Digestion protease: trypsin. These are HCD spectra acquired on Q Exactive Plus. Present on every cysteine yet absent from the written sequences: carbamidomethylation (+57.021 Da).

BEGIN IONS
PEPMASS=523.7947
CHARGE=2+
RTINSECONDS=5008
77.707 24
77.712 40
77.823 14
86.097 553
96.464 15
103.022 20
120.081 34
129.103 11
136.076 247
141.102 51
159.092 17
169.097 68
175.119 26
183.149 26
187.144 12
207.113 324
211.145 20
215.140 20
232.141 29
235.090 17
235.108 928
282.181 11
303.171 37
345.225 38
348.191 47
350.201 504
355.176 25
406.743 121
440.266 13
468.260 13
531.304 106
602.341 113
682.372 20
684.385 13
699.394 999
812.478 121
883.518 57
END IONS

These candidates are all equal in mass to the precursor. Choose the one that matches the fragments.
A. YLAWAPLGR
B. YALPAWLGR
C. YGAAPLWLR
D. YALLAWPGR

Best fit: B
Compare the matched b and y ions: 7 for A, 12 for B, 2 for C and 9 for D.

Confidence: confident
Annotation:
| m/z | ion |
|---|---|
| 86.097 | Imm-L/I |
| 136.076 | Imm-Y |
| 141.102 | PA-28 internal |
| 159.092 | Imm-W |
| 169.097 | PA internal |
| 175.119 | y1 |
| 183.149 | LP-28 internal |
| 207.113 | a2 |
| 211.145 | LP internal |
| 232.141 | y2 |
| 235.108 | b2 |
| 282.181 | ALP internal |
| 345.225 | y3 |
| 348.191 | b3 |
| 350.201 | y6^2 |
| 355.176 | PAW internal |
| 406.743 | y7^2 |
| 468.260 | LPAW internal |
| 531.304 | y4 |
| 602.341 | y5 |
| 682.372 | y6-17 |
| 699.394 | y6 |
| 812.478 | y7 |
| 883.518 | y8 |